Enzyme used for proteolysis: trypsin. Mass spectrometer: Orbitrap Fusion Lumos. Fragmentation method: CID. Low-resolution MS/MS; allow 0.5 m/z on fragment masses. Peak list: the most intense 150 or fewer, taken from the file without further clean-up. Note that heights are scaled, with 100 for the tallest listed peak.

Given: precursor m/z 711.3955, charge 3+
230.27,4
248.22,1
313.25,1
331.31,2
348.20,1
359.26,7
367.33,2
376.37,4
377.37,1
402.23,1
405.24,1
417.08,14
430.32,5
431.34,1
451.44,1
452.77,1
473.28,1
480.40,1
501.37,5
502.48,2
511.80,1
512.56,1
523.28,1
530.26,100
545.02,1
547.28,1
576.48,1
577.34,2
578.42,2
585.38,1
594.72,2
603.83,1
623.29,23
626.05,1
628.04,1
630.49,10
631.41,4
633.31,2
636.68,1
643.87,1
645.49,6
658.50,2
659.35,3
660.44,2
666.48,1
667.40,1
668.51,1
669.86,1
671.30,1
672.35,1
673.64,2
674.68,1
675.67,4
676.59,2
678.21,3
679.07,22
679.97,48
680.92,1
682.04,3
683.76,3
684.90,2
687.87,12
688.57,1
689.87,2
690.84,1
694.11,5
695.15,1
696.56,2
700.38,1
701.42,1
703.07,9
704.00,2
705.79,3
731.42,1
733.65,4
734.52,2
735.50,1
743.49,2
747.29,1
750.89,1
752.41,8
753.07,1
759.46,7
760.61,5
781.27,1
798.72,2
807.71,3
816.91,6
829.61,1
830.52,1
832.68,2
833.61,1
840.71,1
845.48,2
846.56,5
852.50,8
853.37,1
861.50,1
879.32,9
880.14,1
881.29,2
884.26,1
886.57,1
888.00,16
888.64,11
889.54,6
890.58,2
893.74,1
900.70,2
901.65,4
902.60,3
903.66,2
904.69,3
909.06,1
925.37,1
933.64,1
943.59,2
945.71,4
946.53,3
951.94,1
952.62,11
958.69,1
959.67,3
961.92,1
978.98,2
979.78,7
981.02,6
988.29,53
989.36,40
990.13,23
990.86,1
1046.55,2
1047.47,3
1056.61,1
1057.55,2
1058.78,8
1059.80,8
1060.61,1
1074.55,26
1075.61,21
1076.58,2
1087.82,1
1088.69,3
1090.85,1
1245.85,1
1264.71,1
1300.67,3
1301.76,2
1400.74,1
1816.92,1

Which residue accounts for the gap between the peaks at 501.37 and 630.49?
A difference of 129.12 is observed; it matches glutamate (E), residue mass 129.04.

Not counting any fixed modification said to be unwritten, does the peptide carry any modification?
Yes: a TMT 6/10/11-plex tag on the N-terminus, a TMT 6/10/11-plex tag on K12 and a TMT 6/10/11-plex tag on K13.

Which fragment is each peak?
376.37 (y1 +K(+229.16)) | 733.65 (y2 +K(+229.16)) | 417.08 (y3 2+ +V) | 1058.78 (y5 +PE) | 530.26 (y5 2+) | 594.72 (y6 2+ +E) | 623.29 (y7 2+ +G) | 687.87 (y8 2+ +E) | 752.41 (y9 2+ +E) | 359.26 (b1 +(+229.16)-E) | 430.32 (b2 +A) | 501.37 (b3 +A) | 630.49 (b4 +E) | 759.46 (b5 +E) | 888.64 (b6 +E) | 1074.55 (b8 +GE) | 1300.67 (b10 +PE) | 879.32 (b12 2+ +VK(+229.16)) | 577.34 (b9-H2O 2+) | 331.31 (a1) | 377.37 (y1 M+1) | 431.34 (b2 M+1) | 631.41 (b4 M+1) | 734.52 (y2 M+1) | 889.54 (b6 M+1) | 1075.61 (b8 M+1) | 1301.76 (b10 M+1)

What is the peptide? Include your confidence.
(+229.16)-EAAEEEGEPEVK(+229.16)K(+229.16) [0.99]

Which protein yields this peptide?
Tyrosyl-DNA phosphodiesterase 2 (TDP2, O95551), residues 12 to 24.

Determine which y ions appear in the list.
y1, y2, y3, y5, y6, y7, y8 and y9.

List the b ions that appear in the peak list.
b1, b2, b3, b4, b5, b6, b8, b10 and b12.